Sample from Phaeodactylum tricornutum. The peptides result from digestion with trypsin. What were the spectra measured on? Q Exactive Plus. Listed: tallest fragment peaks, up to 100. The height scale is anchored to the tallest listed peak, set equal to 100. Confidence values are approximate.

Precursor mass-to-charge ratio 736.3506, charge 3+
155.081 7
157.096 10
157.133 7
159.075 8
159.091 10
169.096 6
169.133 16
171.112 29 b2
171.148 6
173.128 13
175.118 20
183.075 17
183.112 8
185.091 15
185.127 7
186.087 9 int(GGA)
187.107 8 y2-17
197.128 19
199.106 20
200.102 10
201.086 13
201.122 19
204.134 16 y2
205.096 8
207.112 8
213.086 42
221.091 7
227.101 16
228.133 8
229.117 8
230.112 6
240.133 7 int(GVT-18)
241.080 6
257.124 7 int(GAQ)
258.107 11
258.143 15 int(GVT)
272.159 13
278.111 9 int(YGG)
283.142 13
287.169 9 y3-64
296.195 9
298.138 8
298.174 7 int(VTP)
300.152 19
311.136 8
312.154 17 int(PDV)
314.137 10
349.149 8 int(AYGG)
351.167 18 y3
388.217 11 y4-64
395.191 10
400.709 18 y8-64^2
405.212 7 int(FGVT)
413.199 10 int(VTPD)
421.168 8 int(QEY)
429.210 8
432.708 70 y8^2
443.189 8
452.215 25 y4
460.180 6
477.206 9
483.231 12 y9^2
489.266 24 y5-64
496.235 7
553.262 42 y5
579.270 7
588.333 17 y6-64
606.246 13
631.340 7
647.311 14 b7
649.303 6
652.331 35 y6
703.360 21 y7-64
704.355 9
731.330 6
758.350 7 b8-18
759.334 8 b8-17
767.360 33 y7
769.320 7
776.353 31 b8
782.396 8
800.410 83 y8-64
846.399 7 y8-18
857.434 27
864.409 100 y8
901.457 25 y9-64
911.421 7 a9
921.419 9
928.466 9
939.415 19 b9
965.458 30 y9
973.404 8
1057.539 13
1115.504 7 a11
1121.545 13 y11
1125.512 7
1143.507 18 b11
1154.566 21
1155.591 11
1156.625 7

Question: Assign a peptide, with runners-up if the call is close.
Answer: VAYGGAQEYFGVTPDVTTM[Oxidation]GK [0.99]

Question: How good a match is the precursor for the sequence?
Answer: The m/z calculates to 736.3490, so the error is +2.1 ppm.

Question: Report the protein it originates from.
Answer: glutamate-1-semialdehyde 2,1-aminomutase (PTTT1_LOCUS9835, A0A8J9S1V9), residues 232 to 252.

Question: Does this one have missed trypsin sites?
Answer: No missed sites.